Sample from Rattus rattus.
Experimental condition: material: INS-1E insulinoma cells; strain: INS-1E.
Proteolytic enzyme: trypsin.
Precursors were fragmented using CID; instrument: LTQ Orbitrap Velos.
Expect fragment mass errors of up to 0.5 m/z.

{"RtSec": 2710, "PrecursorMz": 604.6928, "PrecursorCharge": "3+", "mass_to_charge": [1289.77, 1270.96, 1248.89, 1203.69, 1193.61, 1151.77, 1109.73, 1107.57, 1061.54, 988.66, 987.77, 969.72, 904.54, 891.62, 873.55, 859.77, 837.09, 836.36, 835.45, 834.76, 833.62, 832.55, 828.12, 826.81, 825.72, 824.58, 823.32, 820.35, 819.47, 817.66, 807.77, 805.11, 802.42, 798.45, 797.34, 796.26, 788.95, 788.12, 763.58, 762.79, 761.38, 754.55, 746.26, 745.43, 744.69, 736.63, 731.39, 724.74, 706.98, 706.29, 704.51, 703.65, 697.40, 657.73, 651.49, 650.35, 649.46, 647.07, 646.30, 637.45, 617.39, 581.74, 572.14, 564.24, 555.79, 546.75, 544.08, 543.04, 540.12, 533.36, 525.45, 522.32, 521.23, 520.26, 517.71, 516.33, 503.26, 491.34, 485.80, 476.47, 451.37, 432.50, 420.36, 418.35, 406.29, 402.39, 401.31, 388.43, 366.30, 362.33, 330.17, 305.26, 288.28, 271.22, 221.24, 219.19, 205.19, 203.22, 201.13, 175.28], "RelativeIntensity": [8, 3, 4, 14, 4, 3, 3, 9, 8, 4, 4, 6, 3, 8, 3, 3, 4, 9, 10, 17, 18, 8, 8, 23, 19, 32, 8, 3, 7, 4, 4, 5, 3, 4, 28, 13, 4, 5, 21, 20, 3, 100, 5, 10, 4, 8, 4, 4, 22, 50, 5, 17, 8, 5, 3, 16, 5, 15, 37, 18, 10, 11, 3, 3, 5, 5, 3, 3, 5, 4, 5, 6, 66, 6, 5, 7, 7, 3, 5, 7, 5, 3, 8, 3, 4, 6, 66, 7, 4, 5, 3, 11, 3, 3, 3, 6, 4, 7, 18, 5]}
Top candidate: [iTRAQ8plex]-TDELK[iTRAQ8plex]TDLLR - high, 99%
Mods: an iTRAQ 8-plex tag on the N-terminus and an iTRAQ 8-plex tag on K5
Molecular formula: C65[13C]14H138N20[15N]2O25
Theoretical neutral mass: 1811.0614 Da
Error: -2.7 ppm
Matched intensity: 38%
Backbone bonds with an ion: 9 of 9
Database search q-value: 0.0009
Stretches of unproven order: none
Assignments: 401.31 is y3 | 521.23 is b2 | 706.29 is b7^2 | 646.30 is y8^2 | 762.79 is b8^2 | 201.13 is y3^2 | 637.45 is y8-H2O^2 | 650.35 is b3 | 581.74 is y7^2 | 617.39 is y5 | 745.43 is b4-H2O | 697.40 is b7-H2O^2 | 516.33 is y4 | 503.26 is b2-H2O | 819.47 is b9^2 | 522.32 is b2+i | 402.39 is y3+i | 525.45 is y6^2 | 746.26 is b4-H2O+i | 175.28 is y1 | 406.29 is b1 | 271.22 is y2-NH3 | 651.49 is b3+i | 288.28 is y2